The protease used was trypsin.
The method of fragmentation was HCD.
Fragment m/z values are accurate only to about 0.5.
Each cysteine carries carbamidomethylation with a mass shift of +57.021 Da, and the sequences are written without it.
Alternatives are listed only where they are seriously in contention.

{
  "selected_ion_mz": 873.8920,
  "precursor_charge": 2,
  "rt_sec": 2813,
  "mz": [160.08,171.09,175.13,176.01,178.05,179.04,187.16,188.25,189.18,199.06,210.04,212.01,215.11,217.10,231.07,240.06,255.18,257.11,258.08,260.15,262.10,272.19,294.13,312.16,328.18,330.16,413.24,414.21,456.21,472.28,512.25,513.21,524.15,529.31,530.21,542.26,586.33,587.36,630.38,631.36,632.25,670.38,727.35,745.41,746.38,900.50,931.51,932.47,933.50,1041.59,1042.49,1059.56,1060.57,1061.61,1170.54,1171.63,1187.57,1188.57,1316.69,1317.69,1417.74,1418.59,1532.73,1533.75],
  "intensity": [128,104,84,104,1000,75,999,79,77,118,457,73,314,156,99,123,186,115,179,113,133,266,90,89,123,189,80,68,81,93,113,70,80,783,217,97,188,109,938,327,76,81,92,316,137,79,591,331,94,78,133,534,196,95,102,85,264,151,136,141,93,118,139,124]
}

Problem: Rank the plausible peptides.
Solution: TLDTEQQWDTPCPR (99%)

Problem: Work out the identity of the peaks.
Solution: 175.13 y1+, 187.16 a2+, 215.11 b2+, 255.18 y2-NH3+, 272.19 y2+, 312.16 b3-H2O+, 330.16 b3+, 413.24 b4-H2O+, 512.25 y4-NH3+, 529.31 y4+, 530.21 y4+ isotope, 542.26 b5-H2O+, 630.38 y5+, 631.36 y5+ isotope, 670.38 b6-H2O+, 727.35 y6-H2O+, 745.41 y6+, 746.38 y6+ isotope, 931.51 y7+, 932.47 y7+ isotope, 1041.59 y8-H2O+, 1042.49 y8-NH3+, 1059.56 y8+, 1060.57 y8+ isotope, 1170.54 y9-NH3+, 1171.63 y9-NH3+ isotope, 1187.57 y9+, 1188.57 y9+ isotope, 1316.69 y10+, 1317.69 y10+ isotope, 1417.74 y11+, 1532.73 y12+, 1533.75 y12+ isotope

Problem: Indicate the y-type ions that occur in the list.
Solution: y1, y2, y4, y5, y6, y7, y8, y9, y10, y11 and y12.

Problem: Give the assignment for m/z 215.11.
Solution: The ion observed at m/z 215.11 is b2+. It represents the first 2 residues (TL), charge 1+.

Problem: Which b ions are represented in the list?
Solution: b2 and b3.

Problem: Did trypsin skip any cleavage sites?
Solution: Missed sites: 0.